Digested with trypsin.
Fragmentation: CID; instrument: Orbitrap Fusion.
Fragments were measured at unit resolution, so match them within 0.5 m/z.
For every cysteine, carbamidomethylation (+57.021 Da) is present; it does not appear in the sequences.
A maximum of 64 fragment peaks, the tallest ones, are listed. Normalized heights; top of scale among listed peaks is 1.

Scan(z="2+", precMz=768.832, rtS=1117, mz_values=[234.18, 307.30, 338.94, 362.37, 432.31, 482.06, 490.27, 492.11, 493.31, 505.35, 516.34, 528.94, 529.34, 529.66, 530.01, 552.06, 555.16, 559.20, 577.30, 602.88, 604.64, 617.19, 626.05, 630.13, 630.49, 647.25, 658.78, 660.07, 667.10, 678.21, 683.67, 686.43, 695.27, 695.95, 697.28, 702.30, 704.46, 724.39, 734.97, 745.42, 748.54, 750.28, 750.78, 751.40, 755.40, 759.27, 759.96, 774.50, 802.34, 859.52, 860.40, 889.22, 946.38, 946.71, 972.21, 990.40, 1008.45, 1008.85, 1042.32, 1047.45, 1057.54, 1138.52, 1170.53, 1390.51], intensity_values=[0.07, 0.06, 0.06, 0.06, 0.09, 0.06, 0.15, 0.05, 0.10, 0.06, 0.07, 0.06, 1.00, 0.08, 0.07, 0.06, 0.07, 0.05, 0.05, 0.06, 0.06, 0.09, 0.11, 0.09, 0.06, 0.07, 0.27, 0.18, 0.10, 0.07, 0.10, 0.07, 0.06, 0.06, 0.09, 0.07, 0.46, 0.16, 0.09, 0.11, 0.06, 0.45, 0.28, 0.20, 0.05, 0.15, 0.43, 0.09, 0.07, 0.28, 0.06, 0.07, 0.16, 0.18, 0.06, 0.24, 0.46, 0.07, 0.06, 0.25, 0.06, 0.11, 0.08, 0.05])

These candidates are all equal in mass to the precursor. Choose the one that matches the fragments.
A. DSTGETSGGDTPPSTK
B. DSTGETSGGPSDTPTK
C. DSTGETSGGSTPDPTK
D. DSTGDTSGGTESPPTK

DSTGETSGGDTPPSTK, labeled A. How many b and y ions match? 14 for A, 11 for B, 11 for C and 7 for D.

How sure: 99%
Marked peaks:
432.31  y4
490.27  b5
529.34  y5
617.19  y13++
630.49  y6
678.21  b7
745.42  y7
759.96  prec-H2O++
802.34  y8
859.52  y9
860.40  y9 iso1
946.38  y10
990.40  b11-H2O
1008.45  b11
1047.45  y11
1390.51  b15